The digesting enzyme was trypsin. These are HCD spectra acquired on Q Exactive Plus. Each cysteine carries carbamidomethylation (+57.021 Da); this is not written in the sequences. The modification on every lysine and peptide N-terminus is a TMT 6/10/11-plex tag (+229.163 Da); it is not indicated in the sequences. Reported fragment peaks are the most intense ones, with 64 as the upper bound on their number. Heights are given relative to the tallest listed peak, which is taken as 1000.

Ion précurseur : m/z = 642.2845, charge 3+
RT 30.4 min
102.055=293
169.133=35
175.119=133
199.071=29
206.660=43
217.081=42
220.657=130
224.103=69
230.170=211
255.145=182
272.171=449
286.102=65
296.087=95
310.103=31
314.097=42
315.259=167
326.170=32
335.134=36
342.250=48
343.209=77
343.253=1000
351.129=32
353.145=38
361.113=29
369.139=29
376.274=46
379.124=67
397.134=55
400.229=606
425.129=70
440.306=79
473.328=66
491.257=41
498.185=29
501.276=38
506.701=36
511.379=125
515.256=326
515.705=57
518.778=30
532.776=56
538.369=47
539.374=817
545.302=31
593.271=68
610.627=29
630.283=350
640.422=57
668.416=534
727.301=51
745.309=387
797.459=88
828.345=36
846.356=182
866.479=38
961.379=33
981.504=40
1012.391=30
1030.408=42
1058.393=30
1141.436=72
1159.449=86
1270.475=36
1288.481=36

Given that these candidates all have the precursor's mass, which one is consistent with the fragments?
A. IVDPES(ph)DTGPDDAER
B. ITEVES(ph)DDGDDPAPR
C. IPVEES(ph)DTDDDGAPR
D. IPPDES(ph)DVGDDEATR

(C)

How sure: high
Peak identities: b1+ = 343.253 | b3+ = 539.374 | y4+ = 400.229 | b4+ = 668.416 | y2+ = 272.171 | y7+ = 745.309 | y6+ = 630.283 | y5+ = 515.256 | immonium E = 102.055 | intact tag = 230.170 | y2-NH3+ = 255.145 | y8+ = 846.356 | a1+ = 315.259 | y1+ = 175.119 | a3+ = 511.379 | b5+ = 797.459 | y11-H3PO4+ = 1159.449 | b2+ = 440.306 | y3+ = 343.209 | a4+ = 640.422 | y10-H3PO4++ = 515.705 | y7-H2O+ = 727.301 | int. DT = 217.081 | y10-H3PO4+ = 1030.408 | b7-H3PO4+ = 981.504 | b6-H3PO4+ = 866.479 | y8-H2O+ = 828.345 | y12-H3PO4+ = 1288.481 | y9+ = 961.379 | int. PVE = 326.170 | int. DT-H2O = 199.071